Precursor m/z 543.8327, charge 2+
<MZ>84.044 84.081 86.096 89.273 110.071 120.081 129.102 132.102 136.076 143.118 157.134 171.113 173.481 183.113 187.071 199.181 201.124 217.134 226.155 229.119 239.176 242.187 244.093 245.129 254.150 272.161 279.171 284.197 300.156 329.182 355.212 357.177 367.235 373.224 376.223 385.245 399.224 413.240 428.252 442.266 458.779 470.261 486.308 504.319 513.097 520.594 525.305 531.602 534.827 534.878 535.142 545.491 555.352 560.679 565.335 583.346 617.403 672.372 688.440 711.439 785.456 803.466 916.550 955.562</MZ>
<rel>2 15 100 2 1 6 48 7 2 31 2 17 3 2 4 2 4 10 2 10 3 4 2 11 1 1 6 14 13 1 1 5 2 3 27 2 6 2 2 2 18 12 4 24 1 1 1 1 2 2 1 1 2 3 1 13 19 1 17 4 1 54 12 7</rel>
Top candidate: GIIDAIKPFL (confidence 0.75) or GLIDAIKPFL (confidence 0.20)
Measured neutral mass: 1085.651 Da
Ions assigned for the leading candidate: [(86.096, "Imm-L/I"), (803.466, "y7"), (143.118, "a2"), (376.223, "y3"), (504.319, "y4"), (617.403, "y5"), (458.779, "y8^2+"), (171.113, "b2"), (688.440, "y6"), (84.081, "Imm-K-NH3"), (284.197, "b3"), (583.346, "b6"), (300.156, "internal IDA"), (916.550, "y8"), (470.261, "b5"), (245.129, "internal PF"), (217.134, "internal PF-CO"), (229.119, "internal ID"), (132.102, "y1"), (955.562, "b9"), (120.081, "Imm-F"), (399.224, "b4"), (279.171, "y2"), (711.439, "b7"), (187.071, "internal DA"), (201.124, "internal ID-CO"), (242.187, "internal IK"), (486.308, "y4-H2O"), (373.224, "internal KPF"), (442.266, "a5"), (413.240, "internal IIDA"), (226.155, "internal KP"), (534.827, "precursor-H2O^2+"), (555.352, "a6"), (428.252, "internal DAIK"), (565.335, "b6-H2O"), (785.456, "y7-H2O")]

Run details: The sample material stems from Homo sapiens. Conditions of this sample: run type: fraction series; strain: SK-N-MC expressing HLA-A*02:01; material: cells; health: Ewing sarcoma; treatment: interferon gamma; dose: 100 IU/mL; time: 24 h; extract: HLA class I peptides (bb7.2 immunoprecipitation); fraction: 4. A protease was not used on the sample before the peptides were measured. Acquisition: HCD on Orbitrap Fusion.